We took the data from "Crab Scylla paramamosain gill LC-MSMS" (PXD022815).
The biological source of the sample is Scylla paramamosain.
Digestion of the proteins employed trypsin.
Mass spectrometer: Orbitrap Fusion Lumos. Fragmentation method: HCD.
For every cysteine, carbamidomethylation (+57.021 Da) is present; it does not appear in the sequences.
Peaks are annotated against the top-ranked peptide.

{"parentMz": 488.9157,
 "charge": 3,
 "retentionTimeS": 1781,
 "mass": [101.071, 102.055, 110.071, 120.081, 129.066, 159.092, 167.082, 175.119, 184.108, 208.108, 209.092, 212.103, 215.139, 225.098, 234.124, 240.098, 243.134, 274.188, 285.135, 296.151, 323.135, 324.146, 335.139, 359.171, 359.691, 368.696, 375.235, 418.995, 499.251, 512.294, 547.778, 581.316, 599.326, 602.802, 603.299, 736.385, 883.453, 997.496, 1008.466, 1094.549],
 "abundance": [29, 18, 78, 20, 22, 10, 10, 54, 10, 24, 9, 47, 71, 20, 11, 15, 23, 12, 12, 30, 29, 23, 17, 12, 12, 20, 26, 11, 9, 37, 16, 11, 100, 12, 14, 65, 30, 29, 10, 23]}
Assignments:
101.071 → Q immonium
102.055 → E immonium
110.071 → H immonium
120.081 → F immonium
175.119 → y1
184.108 → int. PN-CO
212.103 → int. PN
215.139 → a2
225.098 → int. HS
243.134 → b2
274.188 → y2
285.135 → int. FH
359.171 → int. PNF
359.691 → y6-H2O++
368.696 → y6++
375.235 → y3
499.251 → y8++
512.294 → y4
547.778 → y9++
581.316 → y5-H2O
599.326 → y5
602.802 → y10-H2O++
603.299 → y10-NH3++
736.385 → y6
883.453 → y7
997.496 → y8
1094.549 → y9
Candidate sequences:
#1 LEQPNFHSHTVR: 0.99
Theoretical neutral mass: 1463.7270 Da
Precursor error: -1.2 ppm
Matched intensity: 79%
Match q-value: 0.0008